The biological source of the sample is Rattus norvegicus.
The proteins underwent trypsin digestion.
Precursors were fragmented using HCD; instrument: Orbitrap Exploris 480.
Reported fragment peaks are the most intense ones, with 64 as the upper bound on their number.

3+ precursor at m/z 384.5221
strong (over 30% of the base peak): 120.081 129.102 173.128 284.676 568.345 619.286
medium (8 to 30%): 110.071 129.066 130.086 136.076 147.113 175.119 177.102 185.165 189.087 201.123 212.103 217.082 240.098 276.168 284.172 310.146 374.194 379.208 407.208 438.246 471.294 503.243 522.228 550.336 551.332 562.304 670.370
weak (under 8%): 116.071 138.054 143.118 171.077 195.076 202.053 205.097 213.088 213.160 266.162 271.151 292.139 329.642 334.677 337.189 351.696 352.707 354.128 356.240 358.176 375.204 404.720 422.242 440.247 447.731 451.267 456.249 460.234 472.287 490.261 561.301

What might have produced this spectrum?
EQFKPDMTR (confidence 99%)

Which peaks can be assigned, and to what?
ion	m/z
imm F	120.081
y1	175.119
b2-H2O	240.098
y2	276.168
y5²⁺	310.146
y6²⁺	374.194
y3	407.208
y7²⁺	447.731
y8-NH3²⁺	503.243
y4	522.228
y5	619.286

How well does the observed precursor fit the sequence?
We calculate m/z 384.5220, so the error is +0.3 ppm.

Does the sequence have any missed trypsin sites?
No, none.

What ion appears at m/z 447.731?
The ion y7²⁺ accounts for m/z 447.731: the last 7 residues (FKPDMTR), charge 2+.

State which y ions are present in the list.
y1, y2, y3, y4, y5, y6 and y7.